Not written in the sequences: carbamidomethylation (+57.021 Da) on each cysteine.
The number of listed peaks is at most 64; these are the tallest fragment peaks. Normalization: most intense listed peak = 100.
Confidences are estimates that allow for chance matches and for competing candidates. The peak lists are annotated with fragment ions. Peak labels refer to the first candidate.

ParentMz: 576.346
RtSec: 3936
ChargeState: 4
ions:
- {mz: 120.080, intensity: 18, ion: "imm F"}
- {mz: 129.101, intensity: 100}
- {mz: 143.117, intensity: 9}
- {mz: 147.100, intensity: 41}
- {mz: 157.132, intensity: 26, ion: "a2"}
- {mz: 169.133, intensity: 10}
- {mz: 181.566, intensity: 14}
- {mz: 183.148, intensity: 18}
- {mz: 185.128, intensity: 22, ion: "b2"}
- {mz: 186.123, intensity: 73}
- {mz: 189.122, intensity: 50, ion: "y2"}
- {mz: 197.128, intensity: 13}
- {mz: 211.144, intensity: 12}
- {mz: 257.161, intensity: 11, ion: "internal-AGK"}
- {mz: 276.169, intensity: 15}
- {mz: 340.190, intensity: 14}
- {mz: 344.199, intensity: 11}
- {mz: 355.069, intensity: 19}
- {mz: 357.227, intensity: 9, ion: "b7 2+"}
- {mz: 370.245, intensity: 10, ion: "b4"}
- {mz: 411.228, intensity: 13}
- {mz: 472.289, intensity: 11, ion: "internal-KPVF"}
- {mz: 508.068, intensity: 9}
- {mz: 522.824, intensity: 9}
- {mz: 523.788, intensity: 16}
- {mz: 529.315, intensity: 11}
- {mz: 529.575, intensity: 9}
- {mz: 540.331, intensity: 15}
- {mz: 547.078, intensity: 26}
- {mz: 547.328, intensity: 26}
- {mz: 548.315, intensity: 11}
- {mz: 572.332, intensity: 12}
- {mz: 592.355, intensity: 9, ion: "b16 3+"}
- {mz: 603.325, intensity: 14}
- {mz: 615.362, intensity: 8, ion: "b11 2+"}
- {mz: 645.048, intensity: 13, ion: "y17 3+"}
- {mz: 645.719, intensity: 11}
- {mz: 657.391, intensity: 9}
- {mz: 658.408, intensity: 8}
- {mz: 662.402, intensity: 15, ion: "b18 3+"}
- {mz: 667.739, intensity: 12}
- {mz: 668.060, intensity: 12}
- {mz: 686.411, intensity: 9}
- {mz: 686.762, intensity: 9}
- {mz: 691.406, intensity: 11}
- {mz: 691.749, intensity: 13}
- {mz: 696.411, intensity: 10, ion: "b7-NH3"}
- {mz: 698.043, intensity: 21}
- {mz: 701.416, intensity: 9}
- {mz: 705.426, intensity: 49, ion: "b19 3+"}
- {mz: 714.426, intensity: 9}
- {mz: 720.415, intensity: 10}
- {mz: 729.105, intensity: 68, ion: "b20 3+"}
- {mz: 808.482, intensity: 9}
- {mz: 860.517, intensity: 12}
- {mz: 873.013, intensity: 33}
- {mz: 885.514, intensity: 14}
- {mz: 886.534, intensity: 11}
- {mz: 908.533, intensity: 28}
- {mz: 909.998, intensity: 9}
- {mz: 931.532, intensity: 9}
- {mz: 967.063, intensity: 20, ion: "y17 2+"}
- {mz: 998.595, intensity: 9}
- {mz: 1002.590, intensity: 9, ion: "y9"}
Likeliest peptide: LAGKPVFKFQLAKFKAPLEAV (high)
Formula: C113H180N26O25; Calculated mass: 2301.3613 Da; Explained intensity: 31%; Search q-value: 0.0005; Precursor neutral mass: 2301.355 Da

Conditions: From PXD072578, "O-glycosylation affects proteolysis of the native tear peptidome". The sample comes from Homo sapiens. Endogenous (native) tear fluid peptides were profiled to characterise circulating O-glycopeptides and how O-glycan proximity affects proteolytic cleavage. Tear fluid from two individual donors and one pooled sample was analysed label-free without enzymatic digestion. Experimental condition: material: tear fluid; extract: endogenous peptides (10 kDa filtrate). Note that the peptides were measured with no protease digestion. The instrument was Orbitrap Eclipse, and the fragmentation method was HCD.